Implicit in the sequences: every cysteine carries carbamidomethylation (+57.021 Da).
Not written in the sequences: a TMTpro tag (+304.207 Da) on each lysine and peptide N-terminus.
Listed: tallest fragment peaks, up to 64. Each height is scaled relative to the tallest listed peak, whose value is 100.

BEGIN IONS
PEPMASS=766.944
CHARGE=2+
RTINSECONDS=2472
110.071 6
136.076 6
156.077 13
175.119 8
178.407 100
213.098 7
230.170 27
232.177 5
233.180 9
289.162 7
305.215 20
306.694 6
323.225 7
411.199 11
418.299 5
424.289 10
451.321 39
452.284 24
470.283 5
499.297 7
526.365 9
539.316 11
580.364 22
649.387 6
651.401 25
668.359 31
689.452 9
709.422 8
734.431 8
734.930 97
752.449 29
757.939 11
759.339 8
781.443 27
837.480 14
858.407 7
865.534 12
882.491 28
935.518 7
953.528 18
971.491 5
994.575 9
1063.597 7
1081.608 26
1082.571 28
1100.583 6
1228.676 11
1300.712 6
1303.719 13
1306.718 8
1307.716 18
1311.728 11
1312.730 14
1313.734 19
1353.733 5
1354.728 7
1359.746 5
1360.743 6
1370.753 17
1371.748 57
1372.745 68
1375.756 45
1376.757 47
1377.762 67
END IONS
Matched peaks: y1 +K at 451.321 | y2 +E at 580.364 | y3 +A at 651.401 | y4 +T at 752.449 | y5 +L at 865.534 | y6 +E at 994.575 | y7 +S at 1081.608 | b1 +F at 452.284 | b2 +S at 539.316 | b3 +E at 668.359 | b4 +L at 781.443 | b5 +T at 882.491 | b6 +A at 953.528 | b7 +E at 1082.571 | y4-H2O at 734.431 | y7-H2O at 1063.597 | b6-H2O at 935.518 | a1 at 424.289 | parent-H2O 2+ at 757.939 | intact tag at 305.215
Proposed sequence: FSELTAEK
Confidence in the match: 99%
Modifications: only the fixed ones; Molecular formula: C57[13C]14H115N11[15N]4O21; Calculated monoisotopic mass: 1531.8743 Da; Intensity explained: 32%; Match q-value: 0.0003; From protein: T-complex protein 1 subunit epsilon (CCT5, P48643); Species: Homo sapiens; Measured neutral mass: 1531.873 Da; Order not shown by the fragments: none

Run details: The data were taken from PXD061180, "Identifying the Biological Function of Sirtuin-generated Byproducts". Sample from Homo sapiens. Recorded for this sample: strain: HCT116; material: cell lysate; extract: soluble fraction after 48-58 °C heat gradient; multiplexed treatments: water control, O-acetyl-ADP-ribose, ADP-ribose, nicotinamide, NAD, AMP (1 mM each). The digest was prepared with trypsin. The measurements used Orbitrap Fusion Lumos as the mass spectrometer and HCD for fragmentation.